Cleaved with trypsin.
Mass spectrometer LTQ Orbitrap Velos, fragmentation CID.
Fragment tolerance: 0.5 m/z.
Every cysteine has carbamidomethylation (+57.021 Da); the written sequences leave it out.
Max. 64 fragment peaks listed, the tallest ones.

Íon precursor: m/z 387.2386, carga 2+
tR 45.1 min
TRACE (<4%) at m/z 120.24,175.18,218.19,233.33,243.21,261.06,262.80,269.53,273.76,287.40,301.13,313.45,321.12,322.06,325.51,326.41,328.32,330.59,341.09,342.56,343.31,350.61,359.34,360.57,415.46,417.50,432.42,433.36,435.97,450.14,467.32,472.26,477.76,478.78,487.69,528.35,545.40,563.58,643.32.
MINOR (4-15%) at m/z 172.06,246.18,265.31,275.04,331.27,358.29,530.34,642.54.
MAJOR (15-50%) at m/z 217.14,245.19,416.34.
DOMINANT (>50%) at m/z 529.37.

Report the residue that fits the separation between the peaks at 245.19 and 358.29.
Observed difference: 113.10. Matching residue: leucine or isoleucine (L/I). Residue mass: 113.08.

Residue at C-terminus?
R, arginine.

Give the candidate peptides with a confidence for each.
MLIGLAR
Confidence: 99%
Alternative assignments: nothing close

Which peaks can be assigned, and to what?
217.14 = a2; 245.19 = b2; 246.18 = y2; 265.31 = y5^2; 358.29 = b3; 359.34 = y3; 416.34 = y4; 417.50 = y4 iso1; 529.37 = y5; 530.34 = y5 iso1; 642.54 = y6

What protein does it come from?
RAN binding protein 17 (RANBP17, A0A4X1U598), residues 736 to 742 (other genes whose proteins hold it: 3).

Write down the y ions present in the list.
y2, y3, y4, y5 and y6.